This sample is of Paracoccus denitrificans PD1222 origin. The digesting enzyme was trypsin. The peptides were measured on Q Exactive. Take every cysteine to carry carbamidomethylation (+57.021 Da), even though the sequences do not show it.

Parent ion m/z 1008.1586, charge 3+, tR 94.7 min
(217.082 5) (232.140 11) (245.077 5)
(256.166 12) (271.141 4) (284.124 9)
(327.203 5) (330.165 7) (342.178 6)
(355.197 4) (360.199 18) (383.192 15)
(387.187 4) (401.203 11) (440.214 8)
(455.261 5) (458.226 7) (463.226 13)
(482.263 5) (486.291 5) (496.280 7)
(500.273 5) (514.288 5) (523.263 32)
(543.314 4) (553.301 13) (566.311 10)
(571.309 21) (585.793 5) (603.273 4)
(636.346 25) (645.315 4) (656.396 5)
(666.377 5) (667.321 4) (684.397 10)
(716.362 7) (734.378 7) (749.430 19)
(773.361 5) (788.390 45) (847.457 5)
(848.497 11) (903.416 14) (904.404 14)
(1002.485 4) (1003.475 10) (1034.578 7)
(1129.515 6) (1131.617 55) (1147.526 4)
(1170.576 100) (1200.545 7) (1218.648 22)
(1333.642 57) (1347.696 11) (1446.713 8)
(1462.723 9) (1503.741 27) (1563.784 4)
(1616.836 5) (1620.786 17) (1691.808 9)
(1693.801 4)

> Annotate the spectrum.
int. TD (217.08); y2 (232.14); int. DE (245.08); b3 (256.17); int. AAGA (271.14); int. PGE (284.12); b4 (327.20); y3 (360.20); int. PGEV (383.19); b6 (455.26); int. PGEVI (496.28); y4 (523.26); y10++ (566.31); y5 (636.35); y6 (749.43); b9 (773.36); y7 (848.50); b10 (904.40); precursor-NH3+++ (1002.49); b11 (1003.48); b13-H2O (1129.52); y10 (1131.62); b13 (1147.53); b14-H2O (1200.55); y11 (1218.65); y12 (1347.70); y13 (1462.72); y15 (1620.79); y16 (1691.81)

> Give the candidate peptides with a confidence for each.
- AIAAGASCAMVGSAIAGTDESPGEVILYQGR, 99%
Probable co-eluting peptide: AISELGIYPAVDPLDSNSR, charge 2, m/z 1009.02; its peaks: b4 (401.20); y4 (463.23); b5 (514.29); b6 (571.31); b7 (684.40); y7 (788.39); b8 (847.46); y8 (903.42); y11 (1170.58); y12 (1333.64); y14 (1503.74); y15 (1616.84)